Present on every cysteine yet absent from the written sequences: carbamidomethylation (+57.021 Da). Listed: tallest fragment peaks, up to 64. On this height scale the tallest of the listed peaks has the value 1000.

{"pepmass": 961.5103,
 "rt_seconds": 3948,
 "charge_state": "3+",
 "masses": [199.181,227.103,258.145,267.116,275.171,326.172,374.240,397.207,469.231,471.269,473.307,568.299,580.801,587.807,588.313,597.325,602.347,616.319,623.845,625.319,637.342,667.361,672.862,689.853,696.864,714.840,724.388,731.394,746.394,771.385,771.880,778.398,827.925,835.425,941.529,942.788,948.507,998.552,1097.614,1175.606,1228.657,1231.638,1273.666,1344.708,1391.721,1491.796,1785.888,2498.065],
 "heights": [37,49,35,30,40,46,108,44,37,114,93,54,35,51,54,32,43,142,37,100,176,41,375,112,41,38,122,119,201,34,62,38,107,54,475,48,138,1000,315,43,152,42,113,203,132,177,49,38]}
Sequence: ILGGELDHLPEVAFYMVGPIEEVVQK (prob. 90%)
Modifications: none
Calculated monoisotopic mass: 2881.4936 Da
Error: +5.4 ppm
Share of listed intensity explained: 82%
Identified fragments: a2 (199.181), PE internal (227.103), y2-17 (258.145), y2 (275.171), PEV internal (326.172), y3 (374.240), PEVA internal (397.207), PIEE internal (469.231), y8^2+ (471.269), y4 (473.307), PIEEV internal (568.299), b11^2+ (587.807), b11^2+ M+1 (588.313), y5 (602.347), b12^2+ (637.342), PIEEVV internal (667.361), b13^2+ (672.862), y6 (731.394), b14^2+ (746.394), b15^2+ (827.925), b8 (835.425), y8 (941.529), b9 (948.507), y9 (998.552), y10 (1097.614), y11 (1228.657), b12 (1273.666), b13 (1344.708), y12 (1391.721), b14 (1491.796), b16 (1785.888)

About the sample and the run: The proteins had been digested by trypsin. Recorded on Q Exactive Plus.